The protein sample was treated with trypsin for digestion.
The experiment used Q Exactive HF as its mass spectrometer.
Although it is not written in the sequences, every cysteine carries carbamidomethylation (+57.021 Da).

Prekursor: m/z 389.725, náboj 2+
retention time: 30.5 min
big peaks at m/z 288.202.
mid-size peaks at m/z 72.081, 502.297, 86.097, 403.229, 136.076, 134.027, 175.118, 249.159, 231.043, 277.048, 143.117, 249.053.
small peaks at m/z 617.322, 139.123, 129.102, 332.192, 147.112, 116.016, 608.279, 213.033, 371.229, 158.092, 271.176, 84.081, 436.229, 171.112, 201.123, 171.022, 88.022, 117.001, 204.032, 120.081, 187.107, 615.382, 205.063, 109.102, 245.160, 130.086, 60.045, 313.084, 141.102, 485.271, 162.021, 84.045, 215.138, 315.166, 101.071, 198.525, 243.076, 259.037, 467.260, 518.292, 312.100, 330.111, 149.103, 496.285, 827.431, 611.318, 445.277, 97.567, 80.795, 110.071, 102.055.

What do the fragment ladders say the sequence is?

Precursor neutral mass is 777.435 Da (m/z 389.725, charge state 2+).

Start at 19.018 (water plus a proton) and follow the y series from the C-terminus:
y1 147.112: +128.094 = K
y3 332.192: +185.080 = a gap that fits A + N, or G + Q (order open)
y4 445.277: +113.085 = L/I
y5 502.297: +57.020 = G
y6 615.382: +113.085 = L/I
Difference between MH+ and the last y ion: 163.06 = Y

The steps fix YLGL<gap 185.080>K, where a mass stands for residues that they leave open. Each L may be isoleucine.

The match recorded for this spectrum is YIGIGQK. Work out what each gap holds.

- GQ: calculated 185.080, observed 185.080
Total: 777.438 Da calculated, 777.435 Da from the precursor.

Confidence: high
Ions assigned:
84.045	imm. Q-NH3
84.081	imm. K-NH3
86.097	imm. L/I
101.071	imm. Q
129.102	y1-H2O
130.086	y1-NH3
136.076	imm. Y
147.112	y1
249.159	a2
315.166	y3-NH3
332.192	y3
445.277	y4
485.271	y5-NH3
502.297	y5
615.382	y6